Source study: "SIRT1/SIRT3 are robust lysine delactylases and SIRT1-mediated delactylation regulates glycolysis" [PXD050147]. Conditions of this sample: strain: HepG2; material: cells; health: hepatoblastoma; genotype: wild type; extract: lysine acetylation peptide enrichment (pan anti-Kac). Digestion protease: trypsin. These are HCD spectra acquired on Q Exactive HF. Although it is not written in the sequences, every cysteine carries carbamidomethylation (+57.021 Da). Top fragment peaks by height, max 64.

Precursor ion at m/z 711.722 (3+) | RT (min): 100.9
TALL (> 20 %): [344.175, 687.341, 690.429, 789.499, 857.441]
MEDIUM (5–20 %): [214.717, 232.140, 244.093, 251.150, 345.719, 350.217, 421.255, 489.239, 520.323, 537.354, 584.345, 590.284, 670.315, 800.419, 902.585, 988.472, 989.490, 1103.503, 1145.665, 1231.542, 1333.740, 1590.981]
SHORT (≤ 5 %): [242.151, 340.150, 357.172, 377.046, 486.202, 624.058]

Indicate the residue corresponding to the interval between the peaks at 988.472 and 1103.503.
That is a gap of 115.031, so it matches aspartate (D) (residue mass 115.027).

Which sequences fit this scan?
#1 LHVAVK(ac)VLQDMGLPTGAEGR 99%

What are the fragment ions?
y2: 232.140
y5: 489.239
y6: 590.284
y7: 687.341
y7 2+: 344.175
y8: 800.419
y9: 857.441
y10: 988.472
y11: 1103.503
b2: 251.150
b3: 350.217
b4: 421.255
b5: 520.323
b6: 690.429
b6 2+: 345.719
b7: 789.499
b8: 902.585
b10: 1145.665
b12: 1333.740
y7-NH3: 670.315
LQ internal: 242.151
QD internal: 244.093

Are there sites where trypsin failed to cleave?
None present.

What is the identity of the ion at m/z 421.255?
At m/z 421.255 the ion is b4, which denotes the first 4 residues (LHVA), charge 1+.

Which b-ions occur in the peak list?
b2, b3, b4, b5, b6, b7, b8, b10 and b12.